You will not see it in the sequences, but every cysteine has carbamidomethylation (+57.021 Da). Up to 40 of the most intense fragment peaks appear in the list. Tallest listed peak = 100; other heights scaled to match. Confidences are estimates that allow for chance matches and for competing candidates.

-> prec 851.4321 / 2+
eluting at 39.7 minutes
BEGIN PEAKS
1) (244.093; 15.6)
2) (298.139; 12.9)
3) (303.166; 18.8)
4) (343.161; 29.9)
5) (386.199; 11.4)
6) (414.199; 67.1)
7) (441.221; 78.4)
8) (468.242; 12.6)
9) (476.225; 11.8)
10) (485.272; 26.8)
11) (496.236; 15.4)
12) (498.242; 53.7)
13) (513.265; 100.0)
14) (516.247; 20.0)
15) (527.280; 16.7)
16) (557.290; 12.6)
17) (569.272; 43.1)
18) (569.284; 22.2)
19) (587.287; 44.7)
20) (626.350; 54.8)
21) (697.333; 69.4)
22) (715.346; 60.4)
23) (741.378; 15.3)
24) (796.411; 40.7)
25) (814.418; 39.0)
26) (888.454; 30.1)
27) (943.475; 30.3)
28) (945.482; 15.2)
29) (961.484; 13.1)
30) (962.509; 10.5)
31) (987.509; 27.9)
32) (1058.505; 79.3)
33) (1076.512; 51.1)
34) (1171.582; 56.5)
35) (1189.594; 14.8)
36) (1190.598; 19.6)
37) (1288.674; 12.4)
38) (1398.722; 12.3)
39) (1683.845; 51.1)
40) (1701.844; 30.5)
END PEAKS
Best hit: ADGVALVAWDGGKEASR (probable)
Mods: none | Molecular formula: C73H116N22O25 | Calculated mass: 1700.8482 Da | Precursor mass error: +0.9 ppm | Share of listed intensity explained: 24% | Bond coverage: 5 of 16 | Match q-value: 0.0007 | From protein: Universal stress protein (CA606_05960, A0A290MIM8) | Measured neutral mass: 1700.850 Da | Residues the ladder does not order: A1-G3, A8-R17
Fragment annotation: 1076.512 -> y10, 1288.674 -> y12, 244.093 -> b3, 343.161 -> b4, 414.199 -> b5, 527.280 -> b6, 626.350 -> b7, 1058.505 -> y10-H2O

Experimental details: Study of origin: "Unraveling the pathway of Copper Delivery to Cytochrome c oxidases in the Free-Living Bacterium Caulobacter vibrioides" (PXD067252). Species: Caulobacter vibrioides NA1000. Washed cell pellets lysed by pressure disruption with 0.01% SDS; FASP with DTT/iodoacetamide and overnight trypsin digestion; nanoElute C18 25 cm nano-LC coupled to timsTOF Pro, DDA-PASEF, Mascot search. Conditions of this sample: strain: NA1000; material: whole cells. Digest: trypsin. Instrument used: timsTOF Pro.